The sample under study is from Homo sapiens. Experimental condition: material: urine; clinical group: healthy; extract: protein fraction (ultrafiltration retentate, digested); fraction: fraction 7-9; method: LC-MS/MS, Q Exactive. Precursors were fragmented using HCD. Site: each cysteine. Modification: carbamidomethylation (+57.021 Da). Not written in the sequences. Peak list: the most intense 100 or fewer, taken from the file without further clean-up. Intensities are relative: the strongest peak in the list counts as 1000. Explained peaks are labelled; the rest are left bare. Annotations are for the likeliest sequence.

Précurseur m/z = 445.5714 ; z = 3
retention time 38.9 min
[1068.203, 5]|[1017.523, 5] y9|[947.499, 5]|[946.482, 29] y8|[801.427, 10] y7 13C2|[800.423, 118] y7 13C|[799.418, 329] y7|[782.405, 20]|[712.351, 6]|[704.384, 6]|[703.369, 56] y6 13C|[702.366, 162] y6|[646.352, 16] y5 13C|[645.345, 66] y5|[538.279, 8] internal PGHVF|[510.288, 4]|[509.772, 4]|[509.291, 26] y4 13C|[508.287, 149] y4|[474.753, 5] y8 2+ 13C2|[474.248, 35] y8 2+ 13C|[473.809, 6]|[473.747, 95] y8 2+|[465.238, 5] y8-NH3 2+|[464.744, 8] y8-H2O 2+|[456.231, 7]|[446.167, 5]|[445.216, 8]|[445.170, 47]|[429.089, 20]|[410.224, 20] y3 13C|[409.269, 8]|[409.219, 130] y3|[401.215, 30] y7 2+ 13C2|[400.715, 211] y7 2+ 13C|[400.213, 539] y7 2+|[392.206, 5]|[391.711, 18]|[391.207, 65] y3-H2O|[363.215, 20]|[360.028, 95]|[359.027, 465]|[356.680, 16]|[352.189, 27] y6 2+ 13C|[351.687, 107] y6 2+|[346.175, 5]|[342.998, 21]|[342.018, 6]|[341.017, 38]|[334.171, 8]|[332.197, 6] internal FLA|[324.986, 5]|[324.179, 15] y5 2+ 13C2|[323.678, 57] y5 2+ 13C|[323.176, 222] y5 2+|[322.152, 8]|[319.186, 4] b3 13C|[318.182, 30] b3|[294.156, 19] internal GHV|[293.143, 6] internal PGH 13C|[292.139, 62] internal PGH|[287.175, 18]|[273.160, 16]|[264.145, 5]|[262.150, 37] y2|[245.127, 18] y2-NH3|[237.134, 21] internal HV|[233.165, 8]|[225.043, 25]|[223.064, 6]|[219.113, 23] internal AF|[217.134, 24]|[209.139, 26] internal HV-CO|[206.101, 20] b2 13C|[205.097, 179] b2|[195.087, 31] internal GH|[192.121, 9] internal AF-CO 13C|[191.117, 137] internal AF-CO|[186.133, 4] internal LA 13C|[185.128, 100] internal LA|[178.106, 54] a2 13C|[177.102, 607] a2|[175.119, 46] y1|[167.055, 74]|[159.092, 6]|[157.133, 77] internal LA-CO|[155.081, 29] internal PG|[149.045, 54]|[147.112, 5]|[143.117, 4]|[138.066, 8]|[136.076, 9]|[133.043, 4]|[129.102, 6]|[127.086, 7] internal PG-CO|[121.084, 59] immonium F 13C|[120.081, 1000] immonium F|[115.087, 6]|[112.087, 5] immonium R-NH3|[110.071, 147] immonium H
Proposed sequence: GFLAFPGHVFSR
Probability: 99%
Modified residues: none; Calculated mass: 1333.6931 Da; Precursor mass error: -0.6 ppm; Intensity explained: 82%; Organism: Homo sapiens; Neutral mass: 1333.692 Da